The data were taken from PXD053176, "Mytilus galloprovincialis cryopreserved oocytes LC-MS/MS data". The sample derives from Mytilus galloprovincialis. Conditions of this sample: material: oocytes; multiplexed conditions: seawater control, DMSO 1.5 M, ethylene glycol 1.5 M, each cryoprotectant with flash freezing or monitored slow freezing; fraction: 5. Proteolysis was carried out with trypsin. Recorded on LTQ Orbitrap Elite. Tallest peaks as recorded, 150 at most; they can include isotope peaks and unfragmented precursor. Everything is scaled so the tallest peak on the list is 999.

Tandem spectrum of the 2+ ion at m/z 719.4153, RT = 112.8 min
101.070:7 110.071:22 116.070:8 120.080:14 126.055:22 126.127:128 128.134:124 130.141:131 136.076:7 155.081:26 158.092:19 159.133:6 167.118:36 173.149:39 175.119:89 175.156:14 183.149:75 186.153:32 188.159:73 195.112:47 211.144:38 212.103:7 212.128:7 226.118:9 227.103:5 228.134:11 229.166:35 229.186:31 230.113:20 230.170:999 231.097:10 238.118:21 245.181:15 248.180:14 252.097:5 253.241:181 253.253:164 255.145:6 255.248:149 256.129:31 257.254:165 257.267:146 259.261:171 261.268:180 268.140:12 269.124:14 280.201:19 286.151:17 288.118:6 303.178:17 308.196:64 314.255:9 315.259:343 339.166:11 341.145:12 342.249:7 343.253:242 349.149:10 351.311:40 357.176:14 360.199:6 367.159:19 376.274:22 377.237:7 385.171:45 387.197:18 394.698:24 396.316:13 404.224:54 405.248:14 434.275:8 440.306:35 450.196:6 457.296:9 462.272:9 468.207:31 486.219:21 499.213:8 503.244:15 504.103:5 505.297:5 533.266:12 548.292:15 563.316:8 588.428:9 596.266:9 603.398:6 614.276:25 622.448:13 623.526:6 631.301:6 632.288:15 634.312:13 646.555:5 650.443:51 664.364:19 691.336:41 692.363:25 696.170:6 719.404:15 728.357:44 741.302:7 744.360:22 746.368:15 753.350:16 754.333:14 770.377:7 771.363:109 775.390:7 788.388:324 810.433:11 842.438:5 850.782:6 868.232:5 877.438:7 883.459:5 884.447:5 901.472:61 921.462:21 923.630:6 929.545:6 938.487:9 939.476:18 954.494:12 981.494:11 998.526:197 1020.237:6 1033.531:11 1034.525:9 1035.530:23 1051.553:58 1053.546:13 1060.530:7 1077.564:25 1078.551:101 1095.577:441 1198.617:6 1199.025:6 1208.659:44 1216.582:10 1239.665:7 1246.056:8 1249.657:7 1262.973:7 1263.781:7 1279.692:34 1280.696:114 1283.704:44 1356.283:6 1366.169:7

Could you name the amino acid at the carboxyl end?
R (arginine).

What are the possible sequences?
[+229.1629]-LPPLPGTETQR
How sure: 0.99
Competing matches: none close

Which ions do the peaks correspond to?
imm Q	101.070
reporter ion	126.127
reporter ion	128.134
reporter ion	130.141
y1-NH3	158.092
y1	175.119
tag ion	230.170
int PGT-H2O	238.118
int PGT	256.129
y2-NH3	286.151
int GTE	288.118
y2	303.178
int PPL	308.196
a1	315.259
b1	343.253
int PGTE	385.171
y3-NH3	387.197
y7(2+)	394.698
y3	404.224
int PPLP	405.248
b2	440.306
int PPLPG	462.272
int PGTET	486.219
y4	533.266
y10(2+)	548.292
int PPLPGT	563.316
int PGTETQ	614.276
a4	622.448
y5	634.312
b4	650.443
y6	691.336
y7-H2O	770.377
y7-NH3	771.363
y7	788.388
y8-H2O	883.459
y8-NH3	884.447
y8	901.472
y9-NH3	981.494
y9	998.526
y10-H2O	1077.564
y10-NH3	1078.551
y10	1095.577

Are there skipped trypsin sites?
Missed sites: 0.

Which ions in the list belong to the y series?
y1, y2, y3, y4, y5, y6, y7, y8, y9 and y10.

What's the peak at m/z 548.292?
Peak m/z 548.292 -> y10(2+): the last 10 residues (PPLPGTETQR), charge 2+.